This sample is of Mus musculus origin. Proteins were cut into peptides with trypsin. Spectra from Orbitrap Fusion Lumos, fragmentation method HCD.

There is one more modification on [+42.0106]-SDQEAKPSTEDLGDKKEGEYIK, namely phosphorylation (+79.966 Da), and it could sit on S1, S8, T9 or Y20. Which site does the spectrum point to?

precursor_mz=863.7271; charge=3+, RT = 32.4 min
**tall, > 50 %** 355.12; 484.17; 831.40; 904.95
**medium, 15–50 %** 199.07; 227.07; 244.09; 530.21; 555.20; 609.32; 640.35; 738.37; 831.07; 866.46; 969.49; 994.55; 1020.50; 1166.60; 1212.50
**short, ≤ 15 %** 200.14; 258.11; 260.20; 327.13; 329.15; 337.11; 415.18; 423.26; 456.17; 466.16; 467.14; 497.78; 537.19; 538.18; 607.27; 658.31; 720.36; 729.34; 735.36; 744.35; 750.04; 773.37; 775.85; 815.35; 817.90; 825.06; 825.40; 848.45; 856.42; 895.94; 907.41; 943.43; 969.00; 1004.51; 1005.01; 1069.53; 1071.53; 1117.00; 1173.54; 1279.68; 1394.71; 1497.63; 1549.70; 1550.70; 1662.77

Supporting ion data: y16++ at 904.95, y17++ at 969.00 and y18++ at 1004.51. Fit: S1, not S8. Evidence: y16++ at 904.95, y17++ at 969.00 and y18++ at 1004.51. Fits S1. Does not fit T9. There is a fit between y7 at 866.46, y16++ at 904.95 and y10 at 1166.60 and S1, and none between y7 at 866.46, y16++ at 904.95 and y10 at 1166.60 and Y20. Assigned site S1: [+42.0106]-S[+79.9663]DQEAKPSTEDLGDKKEGEYIK.

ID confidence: very high, 99%
What each peak is: 200.14 internal AK | 227.07 b2-H3PO4 | 244.09 internal DQ | 258.11 internal QE | 260.20 y2 | 329.15 internal QEA | 355.12 b3-H3PO4 | 415.18 internal PSTE | 423.26 y3 | 484.17 b4-H3PO4 | 497.78 y8++ | 530.21 internal PSTED | 555.20 b5-H3PO4 | 609.32 y5 | 640.35 y11++ | 720.36 y6-H2O | 738.37 y6 | 831.07 precursor-H3PO4+++ | 831.40 precursor-H3PO4+++ M+1 | 848.45 y7-H2O | 856.42 y15++ | 866.46 y7 | 895.94 y16-H2O++ | 904.95 y16++ | 969.00 y17++ | 969.49 y17++ M+1 | 994.55 y8 | 1004.51 y18++ | 1005.01 y18++ M+1 | 1166.60 y10 | 1212.50 b11-H3PO4 | 1279.68 y11 | 1394.71 y12 | 1497.63 b14-H3PO4